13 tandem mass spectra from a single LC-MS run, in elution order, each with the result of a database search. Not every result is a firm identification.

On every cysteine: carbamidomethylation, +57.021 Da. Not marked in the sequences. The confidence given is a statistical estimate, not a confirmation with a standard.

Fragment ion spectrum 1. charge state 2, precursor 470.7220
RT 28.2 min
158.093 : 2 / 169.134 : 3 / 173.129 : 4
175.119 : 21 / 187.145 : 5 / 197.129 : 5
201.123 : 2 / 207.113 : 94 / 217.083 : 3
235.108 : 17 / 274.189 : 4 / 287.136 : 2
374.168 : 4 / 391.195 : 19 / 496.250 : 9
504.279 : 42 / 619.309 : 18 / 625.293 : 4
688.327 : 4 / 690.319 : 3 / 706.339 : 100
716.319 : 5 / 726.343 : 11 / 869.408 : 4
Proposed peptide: YASLDESR, 0.70
Measured neutral mass: 939.429 Da
Identified fragments: 175.119 y1+ +R; 391.195 y3+ +ES; 619.309 y5+ +LD; 706.339 y6+ +S; 235.108 b2+ +YA; 158.093 y1-NH3+; 374.168 y3-NH3+; 688.327 y6-H2O+; 207.113 a2+; 173.129 int. SL-CO; 201.123 int. SL; 217.083 int. ES

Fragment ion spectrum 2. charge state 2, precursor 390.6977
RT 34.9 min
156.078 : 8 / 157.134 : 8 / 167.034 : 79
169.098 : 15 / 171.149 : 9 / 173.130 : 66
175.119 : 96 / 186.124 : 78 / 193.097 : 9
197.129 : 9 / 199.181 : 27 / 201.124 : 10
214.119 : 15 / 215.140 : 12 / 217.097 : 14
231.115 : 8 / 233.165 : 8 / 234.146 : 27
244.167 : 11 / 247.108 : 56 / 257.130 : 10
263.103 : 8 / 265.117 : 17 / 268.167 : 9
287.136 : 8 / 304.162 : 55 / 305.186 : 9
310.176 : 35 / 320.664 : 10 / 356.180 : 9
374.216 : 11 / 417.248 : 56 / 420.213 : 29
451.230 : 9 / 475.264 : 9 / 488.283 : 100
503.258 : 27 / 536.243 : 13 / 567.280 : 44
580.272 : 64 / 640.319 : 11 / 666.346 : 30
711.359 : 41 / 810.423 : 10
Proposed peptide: NVFDASK, 0.85
Molecular formula: C34H53N9O12
Intensity explained: 20%
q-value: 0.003
Measured neutral mass: 779.381 Da
Identified fragments: 234.146 y2+ +SK; 305.186 y3+ +A; 420.213 y4+ +D; 567.280 y5+ +F; 666.346 y6+ +V; 214.119 b2+ +NV; 186.124 a2+
Probable co-eluting peptide: FNVVAHEAQR (3+, m/z 390.87): 175.119 y1+; 374.216 y3+; 503.258 y4+; 640.319 y5+; 711.359 y6+; 810.423 y7+

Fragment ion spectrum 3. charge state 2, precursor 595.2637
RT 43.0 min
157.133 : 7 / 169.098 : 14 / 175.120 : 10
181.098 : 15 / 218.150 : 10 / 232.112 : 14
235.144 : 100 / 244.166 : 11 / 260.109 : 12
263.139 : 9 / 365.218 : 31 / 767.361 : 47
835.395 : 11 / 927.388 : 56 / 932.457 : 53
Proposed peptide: VYCGDTEFAK, 0.90
Molecular formula: C52H76N12O18S
Intensity explained: 63%
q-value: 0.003
Measured neutral mass: 1188.513 Da
Identified fragments: 218.150 y2+ +AK; 365.218 y3+ +F; 767.361 y7+; 927.388 y8+ +C; 263.139 b2+ +VY; 235.144 a2+

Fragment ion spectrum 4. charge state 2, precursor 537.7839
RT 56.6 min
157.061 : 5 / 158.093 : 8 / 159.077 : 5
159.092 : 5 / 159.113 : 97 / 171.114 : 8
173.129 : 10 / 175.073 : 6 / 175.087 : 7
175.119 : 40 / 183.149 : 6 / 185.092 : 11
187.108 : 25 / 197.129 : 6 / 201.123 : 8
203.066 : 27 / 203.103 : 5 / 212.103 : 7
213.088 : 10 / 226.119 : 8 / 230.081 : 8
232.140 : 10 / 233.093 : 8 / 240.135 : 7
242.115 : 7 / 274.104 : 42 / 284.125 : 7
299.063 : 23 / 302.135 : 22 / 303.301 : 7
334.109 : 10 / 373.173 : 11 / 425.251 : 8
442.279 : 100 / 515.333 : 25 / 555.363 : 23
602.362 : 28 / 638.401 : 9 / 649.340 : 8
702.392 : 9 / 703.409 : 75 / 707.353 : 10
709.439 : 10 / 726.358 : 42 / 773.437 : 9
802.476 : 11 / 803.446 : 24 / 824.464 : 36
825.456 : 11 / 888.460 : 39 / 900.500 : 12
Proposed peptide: SVDAVSRANR, 0.30
Measured neutral mass: 1073.553 Da
Identified fragments: 175.119 y1+ +R; 702.392 y6+; 773.437 y7+ +A; 888.460 y8+ +D; 187.108 b2+ +SV; 302.135 b3+ +D; 373.173 b4+ +A; 158.093 y1-NH3+; 284.125 b3-H2O+; 159.113 a2+

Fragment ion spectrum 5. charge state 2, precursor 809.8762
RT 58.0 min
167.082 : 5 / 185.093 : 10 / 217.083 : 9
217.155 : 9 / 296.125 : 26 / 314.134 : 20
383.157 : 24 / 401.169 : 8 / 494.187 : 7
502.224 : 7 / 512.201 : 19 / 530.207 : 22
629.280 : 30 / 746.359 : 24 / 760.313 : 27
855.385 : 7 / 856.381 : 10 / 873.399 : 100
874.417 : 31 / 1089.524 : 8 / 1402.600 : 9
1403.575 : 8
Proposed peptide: GSDNKEEIPSESEVV, 0.90
Molecular formula: C66H107N17O30
Intensity explained: 74%
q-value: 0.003
Measured neutral mass: 1617.738 Da
Identified fragments: 217.155 y2+ +VV; 746.359 y7+; 502.224 b5+; 760.313 b7+ +EE; 873.399 b8+ +I; 1402.600 b13+; 855.385 b8-H2O+; 167.082 int. PS-H2O; 185.093 int. PS; 217.083 int. SE; 296.125 int. PSE-H2O; 314.134 int. PSE; 401.169 int. PSES; 530.207 int. PSESE; 629.280 int. PSESEV

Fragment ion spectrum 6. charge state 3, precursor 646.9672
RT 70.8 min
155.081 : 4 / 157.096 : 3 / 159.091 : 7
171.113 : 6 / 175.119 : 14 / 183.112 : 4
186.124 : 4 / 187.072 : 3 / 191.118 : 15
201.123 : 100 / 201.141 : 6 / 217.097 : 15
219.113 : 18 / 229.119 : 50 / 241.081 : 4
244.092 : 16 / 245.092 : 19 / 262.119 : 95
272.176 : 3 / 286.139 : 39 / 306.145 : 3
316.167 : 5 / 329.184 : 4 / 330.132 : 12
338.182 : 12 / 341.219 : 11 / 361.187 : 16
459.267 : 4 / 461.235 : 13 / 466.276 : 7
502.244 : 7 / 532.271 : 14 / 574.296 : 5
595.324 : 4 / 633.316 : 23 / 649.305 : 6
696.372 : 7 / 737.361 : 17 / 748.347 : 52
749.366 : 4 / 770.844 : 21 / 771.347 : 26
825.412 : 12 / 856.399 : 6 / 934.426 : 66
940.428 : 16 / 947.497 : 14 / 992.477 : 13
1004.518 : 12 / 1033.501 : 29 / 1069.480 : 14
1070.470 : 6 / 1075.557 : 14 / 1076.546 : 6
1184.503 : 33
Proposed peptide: unidentified
Measured neutral mass: 1937.880 Da
Several fragments fit a peptide of similar m/z: FNVWDTAGQEK (2+, m/z 647.81): 262.119 b2+; 361.187 b3+; 461.235 y4+; 532.271 y5+; 633.316 y6+; 748.347 y7+; 934.426 y8+; 1033.501 y9+

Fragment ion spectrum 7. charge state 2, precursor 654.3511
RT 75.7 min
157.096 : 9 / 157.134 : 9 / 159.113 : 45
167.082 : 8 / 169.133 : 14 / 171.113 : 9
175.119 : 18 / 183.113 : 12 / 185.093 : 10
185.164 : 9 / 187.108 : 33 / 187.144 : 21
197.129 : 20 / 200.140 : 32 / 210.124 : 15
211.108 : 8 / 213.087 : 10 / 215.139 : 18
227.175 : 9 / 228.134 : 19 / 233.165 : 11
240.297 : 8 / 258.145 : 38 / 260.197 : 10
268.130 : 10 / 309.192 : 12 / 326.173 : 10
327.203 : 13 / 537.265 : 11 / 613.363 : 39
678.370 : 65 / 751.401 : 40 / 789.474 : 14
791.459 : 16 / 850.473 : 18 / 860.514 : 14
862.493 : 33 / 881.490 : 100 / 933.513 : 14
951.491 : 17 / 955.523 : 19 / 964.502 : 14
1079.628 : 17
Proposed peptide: no reliable match
Measured neutral mass: 1306.688 Da

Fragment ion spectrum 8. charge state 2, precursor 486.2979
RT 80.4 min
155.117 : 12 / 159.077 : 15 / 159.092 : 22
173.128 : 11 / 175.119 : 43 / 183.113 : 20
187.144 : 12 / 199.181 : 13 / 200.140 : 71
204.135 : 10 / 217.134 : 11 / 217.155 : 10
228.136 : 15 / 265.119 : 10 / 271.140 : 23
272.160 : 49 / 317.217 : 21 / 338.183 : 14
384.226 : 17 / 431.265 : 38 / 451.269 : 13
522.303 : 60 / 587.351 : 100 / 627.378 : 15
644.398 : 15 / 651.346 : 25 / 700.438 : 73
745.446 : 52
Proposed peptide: TGILGVNLGK, 0.95
Molecular formula: C43H78N12O13
Intensity explained: 44%
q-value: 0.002
Measured neutral mass: 970.581 Da
Identified fragments: 204.135 y2+ +GK; 317.217 y3+ +L; 431.265 y4+ +N; 587.351 y6+ +GV; 700.438 y7+ +L; 159.077 b2+ +TG; 272.160 b3+ +I; 271.140 int. GVN; 384.226 int. LGVN

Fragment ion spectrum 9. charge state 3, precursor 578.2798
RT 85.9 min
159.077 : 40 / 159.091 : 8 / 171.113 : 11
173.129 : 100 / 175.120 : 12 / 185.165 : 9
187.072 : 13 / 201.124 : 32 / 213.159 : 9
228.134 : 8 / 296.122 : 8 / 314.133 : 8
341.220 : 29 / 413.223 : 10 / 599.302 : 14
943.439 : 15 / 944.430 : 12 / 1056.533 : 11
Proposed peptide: SLDPTYIESQWTHR, 0.90
Molecular formula: C77H113N21O25
Intensity explained: 63%
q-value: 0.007
Measured neutral mass: 1731.818 Da
Identified fragments: 175.120 y1+ +R; 413.223 y3+ +TH; 599.302 y4+ +W; 943.439 y7+ +ESQ; 1056.533 y8+ +I; 201.124 b2+ +SL; 173.129 a2+; 296.122 int. DPT-H2O; 314.133 int. DPT; 159.091 immonium W

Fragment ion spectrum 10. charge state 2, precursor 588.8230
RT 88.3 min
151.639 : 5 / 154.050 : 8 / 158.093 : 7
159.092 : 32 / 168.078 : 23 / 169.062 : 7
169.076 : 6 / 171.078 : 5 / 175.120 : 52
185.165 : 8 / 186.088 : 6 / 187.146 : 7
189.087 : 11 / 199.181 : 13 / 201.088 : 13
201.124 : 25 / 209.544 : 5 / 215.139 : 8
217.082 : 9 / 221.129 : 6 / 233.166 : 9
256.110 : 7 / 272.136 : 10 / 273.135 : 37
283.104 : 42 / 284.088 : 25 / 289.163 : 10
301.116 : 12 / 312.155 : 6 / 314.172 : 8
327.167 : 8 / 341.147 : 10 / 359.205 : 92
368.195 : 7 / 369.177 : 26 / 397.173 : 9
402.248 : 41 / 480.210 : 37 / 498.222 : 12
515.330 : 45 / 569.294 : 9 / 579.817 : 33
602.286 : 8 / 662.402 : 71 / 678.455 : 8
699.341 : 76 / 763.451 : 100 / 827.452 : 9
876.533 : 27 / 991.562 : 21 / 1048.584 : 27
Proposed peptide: unidentified
Measured neutral mass: 1175.631 Da

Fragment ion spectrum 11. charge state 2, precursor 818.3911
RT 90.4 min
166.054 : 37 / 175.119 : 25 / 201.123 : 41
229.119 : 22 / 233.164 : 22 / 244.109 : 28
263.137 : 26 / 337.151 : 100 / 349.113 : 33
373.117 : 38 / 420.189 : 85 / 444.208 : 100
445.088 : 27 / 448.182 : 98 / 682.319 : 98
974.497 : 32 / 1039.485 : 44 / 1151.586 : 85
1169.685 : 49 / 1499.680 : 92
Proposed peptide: no confident match
Measured neutral mass: 1634.768 Da

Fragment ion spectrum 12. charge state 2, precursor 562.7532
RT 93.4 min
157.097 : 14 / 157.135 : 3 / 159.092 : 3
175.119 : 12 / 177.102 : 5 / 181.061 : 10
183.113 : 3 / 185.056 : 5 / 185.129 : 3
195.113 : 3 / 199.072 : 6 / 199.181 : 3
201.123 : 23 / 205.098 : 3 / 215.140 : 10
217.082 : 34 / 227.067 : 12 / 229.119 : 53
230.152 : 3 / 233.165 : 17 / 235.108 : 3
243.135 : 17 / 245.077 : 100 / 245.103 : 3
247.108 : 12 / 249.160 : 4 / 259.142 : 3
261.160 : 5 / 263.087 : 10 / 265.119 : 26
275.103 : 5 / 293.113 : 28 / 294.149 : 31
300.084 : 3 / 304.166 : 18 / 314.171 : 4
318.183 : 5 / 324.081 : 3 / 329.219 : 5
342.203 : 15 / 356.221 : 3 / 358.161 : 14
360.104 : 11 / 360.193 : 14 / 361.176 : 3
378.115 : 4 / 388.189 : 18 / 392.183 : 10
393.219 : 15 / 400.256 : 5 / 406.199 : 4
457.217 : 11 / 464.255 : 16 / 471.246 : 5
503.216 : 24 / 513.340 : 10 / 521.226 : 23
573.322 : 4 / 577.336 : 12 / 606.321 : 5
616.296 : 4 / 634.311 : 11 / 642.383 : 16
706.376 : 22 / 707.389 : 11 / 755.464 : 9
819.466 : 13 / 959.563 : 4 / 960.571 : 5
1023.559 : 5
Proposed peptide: unknown
Measured neutral mass: 1123.492 Da

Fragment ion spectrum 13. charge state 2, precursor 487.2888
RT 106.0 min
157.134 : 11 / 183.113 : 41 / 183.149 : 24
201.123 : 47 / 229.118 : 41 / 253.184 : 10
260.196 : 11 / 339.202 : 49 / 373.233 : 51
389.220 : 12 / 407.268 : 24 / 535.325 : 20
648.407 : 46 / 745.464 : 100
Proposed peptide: LDPLQFLK, 0.95
Molecular formula: C47H76N10O12
Intensity explained: 82%
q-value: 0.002
Measured neutral mass: 972.563 Da
Identified fragments: 260.196 y2+ +LK; 407.268 y3+ +F; 535.325 y4+ +Q; 648.407 y5+ +L; 745.464 y6+ +P; 373.233 y6++; 229.118 b2+ +LD; 201.123 a2+; 339.202 int. PLQ; 389.220 int. LQF

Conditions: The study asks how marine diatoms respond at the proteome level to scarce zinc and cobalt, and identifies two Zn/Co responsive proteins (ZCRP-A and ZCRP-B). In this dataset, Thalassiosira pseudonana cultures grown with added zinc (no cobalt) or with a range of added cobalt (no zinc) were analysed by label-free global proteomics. Sample details: organism: Thalassiosira pseudonana; strain: CCMP1335; material: whole cells; treatment: cobalt added (no zinc); time: log phase; medium: EDTA-buffered trace metal seawater medium. Protein cleavage by trypsin. What were the spectra measured on? Q Exactive.